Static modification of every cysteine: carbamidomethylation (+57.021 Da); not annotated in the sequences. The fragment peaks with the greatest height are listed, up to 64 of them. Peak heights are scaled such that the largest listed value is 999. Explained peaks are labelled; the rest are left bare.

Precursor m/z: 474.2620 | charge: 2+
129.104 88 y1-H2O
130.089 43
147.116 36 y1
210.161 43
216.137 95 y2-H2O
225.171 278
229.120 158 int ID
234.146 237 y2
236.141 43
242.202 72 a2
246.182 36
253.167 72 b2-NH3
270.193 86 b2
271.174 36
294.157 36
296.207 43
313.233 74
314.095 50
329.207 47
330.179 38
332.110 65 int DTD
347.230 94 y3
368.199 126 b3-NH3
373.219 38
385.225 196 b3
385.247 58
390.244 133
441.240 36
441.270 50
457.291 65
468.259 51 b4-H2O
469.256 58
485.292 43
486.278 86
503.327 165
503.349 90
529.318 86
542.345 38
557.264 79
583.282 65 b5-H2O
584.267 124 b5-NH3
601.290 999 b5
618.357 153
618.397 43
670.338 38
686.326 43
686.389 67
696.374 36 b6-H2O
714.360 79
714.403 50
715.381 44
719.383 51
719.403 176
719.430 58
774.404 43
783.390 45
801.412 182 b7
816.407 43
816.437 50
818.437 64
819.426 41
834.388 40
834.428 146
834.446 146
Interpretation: RIDTDLSK
Confidence in the match: leaning, 65%
Neutral mass: 946.509 Da

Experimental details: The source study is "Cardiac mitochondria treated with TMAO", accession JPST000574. The sample is from Mus musculus. Conditions of this sample: run type: fraction series; material: cardiac mitochondria; extract: SDS-PAGE in-gel tryptic digest. Protease for the digest: trypsin. Data acquired on TripleTOF 5600.